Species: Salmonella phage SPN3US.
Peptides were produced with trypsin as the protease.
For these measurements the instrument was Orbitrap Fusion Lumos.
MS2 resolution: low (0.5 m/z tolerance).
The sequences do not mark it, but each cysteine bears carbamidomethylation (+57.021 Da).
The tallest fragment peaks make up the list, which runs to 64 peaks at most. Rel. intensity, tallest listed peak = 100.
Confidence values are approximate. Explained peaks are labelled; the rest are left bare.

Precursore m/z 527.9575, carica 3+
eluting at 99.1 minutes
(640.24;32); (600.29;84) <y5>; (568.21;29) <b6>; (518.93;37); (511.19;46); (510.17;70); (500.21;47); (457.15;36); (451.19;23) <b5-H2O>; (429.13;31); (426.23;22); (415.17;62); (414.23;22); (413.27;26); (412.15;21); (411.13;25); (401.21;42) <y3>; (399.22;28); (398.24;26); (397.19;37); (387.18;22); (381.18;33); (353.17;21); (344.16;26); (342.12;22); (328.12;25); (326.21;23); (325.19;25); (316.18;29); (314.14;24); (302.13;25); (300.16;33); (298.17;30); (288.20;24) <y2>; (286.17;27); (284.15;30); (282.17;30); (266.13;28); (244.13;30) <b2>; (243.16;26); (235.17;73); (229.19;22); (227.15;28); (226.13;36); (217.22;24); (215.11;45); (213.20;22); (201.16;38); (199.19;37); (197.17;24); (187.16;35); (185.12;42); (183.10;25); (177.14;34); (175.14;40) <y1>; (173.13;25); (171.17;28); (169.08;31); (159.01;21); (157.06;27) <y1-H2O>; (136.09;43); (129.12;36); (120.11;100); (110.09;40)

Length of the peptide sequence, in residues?
Number of residues: 15.

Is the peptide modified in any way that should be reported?
Negative.

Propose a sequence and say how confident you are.
ENPAGVVDSLAQILR (prob. 99%)

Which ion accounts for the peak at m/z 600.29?
At m/z 600.29: y5, corresponding to the last 5 residues (AQILR), charge 1+.

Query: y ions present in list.
y1, y2, y3 and y5.